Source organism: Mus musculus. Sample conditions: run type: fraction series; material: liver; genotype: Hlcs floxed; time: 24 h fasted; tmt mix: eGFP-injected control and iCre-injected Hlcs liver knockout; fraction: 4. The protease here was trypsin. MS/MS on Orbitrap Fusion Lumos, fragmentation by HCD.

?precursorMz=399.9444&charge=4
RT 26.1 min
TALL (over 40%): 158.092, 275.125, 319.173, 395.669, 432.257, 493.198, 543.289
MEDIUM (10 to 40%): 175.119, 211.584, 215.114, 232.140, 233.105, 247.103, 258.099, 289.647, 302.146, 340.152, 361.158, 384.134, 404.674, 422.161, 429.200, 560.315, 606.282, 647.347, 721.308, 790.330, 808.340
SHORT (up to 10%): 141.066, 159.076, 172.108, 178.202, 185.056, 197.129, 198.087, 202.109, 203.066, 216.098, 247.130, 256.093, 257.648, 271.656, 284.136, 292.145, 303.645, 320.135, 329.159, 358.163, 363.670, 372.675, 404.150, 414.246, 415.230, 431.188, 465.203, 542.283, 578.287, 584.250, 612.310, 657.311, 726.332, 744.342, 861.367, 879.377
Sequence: HHM[+15.9949]ALDSAASQLSGR
Probability correct: 0.99
Mods: oxidation on M3
Molecular formula: C64H105N23O23S
Mass error: +0.7 ppm
Source protein: Receptor expression-enhancing protein 6 (Reep6, Q9JM62)
Assigned peaks: int(SA-H2O) 141.07, y1-NH3 158.09, int(SA) 159.08, y1 175.12, int(DS-H2O) 185.06, int(SQ-H2O) 198.09, int(DS) 203.07, b3++ 211.58, y2-NH3 215.11, int(SQ) 216.10, y2 232.14, b4++ 247.10, a2 247.13, y5-H2O++ 271.66, b2 275.13, y3-NH3 302.15, b5++ 303.65, y3 319.17, b3-CH4SO 358.16, b6++ 361.16, b7-H2O++ 395.67, b3-H2O 404.15, b7++ 404.67, y4-H2O 414.25, y4-NH3 415.23, b3 422.16, b4-CH4SO 429.20, b8-H2O++ 431.19, y4 432.26, a4 465.20, b4 493.20, b5-CH4SO 542.28, y5-NH3 543.29, y5 560.32, a5 578.29, b5 606.28, y6 647.35, b6-CH4SO 657.31, b6 721.31, b7-CH4SO 744.34, b7-H2O 790.33, b7 808.34, b8-H2O 861.37, b8 879.38